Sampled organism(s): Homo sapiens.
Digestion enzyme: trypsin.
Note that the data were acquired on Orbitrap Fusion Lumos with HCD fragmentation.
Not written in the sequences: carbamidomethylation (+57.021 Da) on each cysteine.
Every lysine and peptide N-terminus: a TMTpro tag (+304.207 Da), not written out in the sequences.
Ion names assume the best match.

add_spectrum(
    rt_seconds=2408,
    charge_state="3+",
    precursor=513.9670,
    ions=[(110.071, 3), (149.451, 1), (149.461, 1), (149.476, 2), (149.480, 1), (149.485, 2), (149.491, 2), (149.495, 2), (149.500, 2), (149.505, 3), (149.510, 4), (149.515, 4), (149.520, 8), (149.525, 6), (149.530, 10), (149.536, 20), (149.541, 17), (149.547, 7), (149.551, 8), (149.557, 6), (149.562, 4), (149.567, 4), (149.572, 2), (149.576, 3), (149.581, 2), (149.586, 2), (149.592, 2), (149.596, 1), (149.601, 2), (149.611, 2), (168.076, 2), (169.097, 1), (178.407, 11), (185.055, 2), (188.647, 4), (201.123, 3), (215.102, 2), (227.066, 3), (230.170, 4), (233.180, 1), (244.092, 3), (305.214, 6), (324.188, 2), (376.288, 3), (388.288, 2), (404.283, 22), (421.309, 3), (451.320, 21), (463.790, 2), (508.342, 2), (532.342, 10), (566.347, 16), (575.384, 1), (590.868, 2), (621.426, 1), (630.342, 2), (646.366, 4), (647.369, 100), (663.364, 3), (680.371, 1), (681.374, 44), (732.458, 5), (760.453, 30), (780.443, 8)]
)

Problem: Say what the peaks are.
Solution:
  451.32 y1
  566.35 y2
  681.37 y3
  780.44 y4
  404.28 b1
  532.34 b2
  647.37 b3
  760.45 b4
  663.36 y3-H2O
  630.34 b3-NH3
  376.29 a1
  732.46 a4
  215.10 internal-VD
  244.09 internal-QD
  305.21 tag ion

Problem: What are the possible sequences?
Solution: VQDLVDDK
Confidence: 99%

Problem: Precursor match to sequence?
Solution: A theoretical m/z of 513.9673 puts the error at -0.6 ppm.